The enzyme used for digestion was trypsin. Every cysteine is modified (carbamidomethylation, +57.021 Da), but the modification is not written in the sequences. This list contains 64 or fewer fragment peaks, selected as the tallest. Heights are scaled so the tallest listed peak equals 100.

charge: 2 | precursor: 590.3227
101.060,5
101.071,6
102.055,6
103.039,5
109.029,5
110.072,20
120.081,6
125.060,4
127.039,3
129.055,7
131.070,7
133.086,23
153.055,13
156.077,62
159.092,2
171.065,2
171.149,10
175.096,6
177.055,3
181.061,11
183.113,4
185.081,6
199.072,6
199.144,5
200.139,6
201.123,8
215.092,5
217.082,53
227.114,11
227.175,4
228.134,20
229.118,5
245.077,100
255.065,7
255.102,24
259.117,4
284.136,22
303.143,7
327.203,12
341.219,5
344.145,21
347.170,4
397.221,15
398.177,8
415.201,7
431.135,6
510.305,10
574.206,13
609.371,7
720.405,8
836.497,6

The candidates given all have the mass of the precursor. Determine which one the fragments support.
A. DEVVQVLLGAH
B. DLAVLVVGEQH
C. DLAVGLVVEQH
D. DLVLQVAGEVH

Answer: A
In terms of matched b and y ions, the counts are 9 for A, 3 for B, 3 for C and 2 for D.

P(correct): 99%
Ions assigned: y1 at 156.077 | y2 at 227.114 | y3 at 284.136 | y4 at 397.221 | y5 at 510.305 | y6 at 609.371 | y8 at 836.497 | b2 at 245.077 | b3 at 344.145 | y7-NH3 at 720.405 | a2 at 217.082 | internal-VV-CO at 171.149 | internal-VV at 199.144 | internal-VQ-CO at 200.139 | internal-EV-CO at 201.123 | internal-LL at 227.175 | internal-VQ at 228.134 | internal-EV at 229.118 | internal-VVQ at 327.203 | internal-QVL at 341.219 | Q immonium at 101.071 | E immonium at 102.055 | H immonium at 110.072